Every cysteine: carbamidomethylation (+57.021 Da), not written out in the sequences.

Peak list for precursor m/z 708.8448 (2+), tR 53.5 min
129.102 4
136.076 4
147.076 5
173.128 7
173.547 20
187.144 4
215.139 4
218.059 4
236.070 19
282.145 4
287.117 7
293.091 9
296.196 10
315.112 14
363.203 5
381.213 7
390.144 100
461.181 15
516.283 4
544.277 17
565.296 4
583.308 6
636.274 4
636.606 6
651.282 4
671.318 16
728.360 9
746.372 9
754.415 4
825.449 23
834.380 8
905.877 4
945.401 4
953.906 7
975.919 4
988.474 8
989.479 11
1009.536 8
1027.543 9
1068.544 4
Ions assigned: imm(Y) = 136.08, y2-H2O+ = 218.06, y2+ = 236.07, b3-H2O+ = 282.15, y3+ = 293.09, int. PGC = 315.11, int. PPSV = 381.21, y4+ = 390.14, y5+ = 461.18, int. PPSVY = 544.28, b6-H2O+ = 565.30, b6+ = 583.31, y7+ = 671.32, b7-H2O+ = 728.36, b7+ = 746.37, y8+ = 834.38, b10-H2O+ = 1009.54, b10+ = 1027.54
Suggested sequence: TTPPSVYPLAPGCG
Probability: 0.90
Modified residues: only the fixed ones
Monoisotopic mass: 1415.6755 Da
Precursor error: -0.3 ppm
Matched intensity: 63%
Backbone bonds with an ion: 6 of 13
Neutral mass: 1415.675 Da

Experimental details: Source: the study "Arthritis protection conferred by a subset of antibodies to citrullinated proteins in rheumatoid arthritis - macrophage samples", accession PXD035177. Sample organism: Mus musculus. Sample conditions: material: macrophage protein extract; treatment: LPS stimulation overnight; dose: 500 ng/ml LPS; extract: immunoprecipitation with biotinylated monoclonal antibody. Peptides were produced with trypsin as the protease. Run on Orbitrap Fusion Lumos, fragmented with HCD.